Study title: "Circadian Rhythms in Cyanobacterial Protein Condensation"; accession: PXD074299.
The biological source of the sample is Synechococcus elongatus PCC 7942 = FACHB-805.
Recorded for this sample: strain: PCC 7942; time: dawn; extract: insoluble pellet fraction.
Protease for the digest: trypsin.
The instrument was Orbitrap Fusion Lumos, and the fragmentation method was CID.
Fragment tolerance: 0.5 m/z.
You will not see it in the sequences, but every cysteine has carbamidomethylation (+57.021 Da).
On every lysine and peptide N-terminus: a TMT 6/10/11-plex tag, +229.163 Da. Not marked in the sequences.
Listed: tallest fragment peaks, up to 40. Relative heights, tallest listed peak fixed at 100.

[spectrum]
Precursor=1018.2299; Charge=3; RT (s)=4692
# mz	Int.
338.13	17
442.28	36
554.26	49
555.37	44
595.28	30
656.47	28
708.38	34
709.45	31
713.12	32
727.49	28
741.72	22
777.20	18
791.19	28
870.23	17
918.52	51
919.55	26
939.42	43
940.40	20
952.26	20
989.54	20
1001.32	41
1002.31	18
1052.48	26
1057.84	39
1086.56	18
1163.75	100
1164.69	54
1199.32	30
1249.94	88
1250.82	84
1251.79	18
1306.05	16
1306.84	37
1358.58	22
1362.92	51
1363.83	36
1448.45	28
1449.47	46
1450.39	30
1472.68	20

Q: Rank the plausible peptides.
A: VLITAPGKGEGVGTYVIGVNDSEYR
Reliability: confident
Next best: nothing close

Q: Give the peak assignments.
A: y20++ 1163.75, y22++ 1249.94, y24++ 1362.92, y4 554.26, y8 939.42, b16++ 1001.32, b17++ 1057.84, b2 442.28, y12++ 708.38, b10++ 713.12, y21++ 1199.32, b12++ 791.19, b4 656.47, b5 727.49, y9 1052.48, b23++ 1358.58, b11++ 741.72, y13 1472.68, y8 M+1 940.40, y18++ 1086.56, y2 338.13, b14++ 870.23, y23++ 1306.05

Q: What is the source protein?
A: Glyceraldehyde-3-phosphate dehydrogenase (gap2, Q9R6W2), residues 119 to 143.

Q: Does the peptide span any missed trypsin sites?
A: Cleavage was missed after K8, for a total of 1.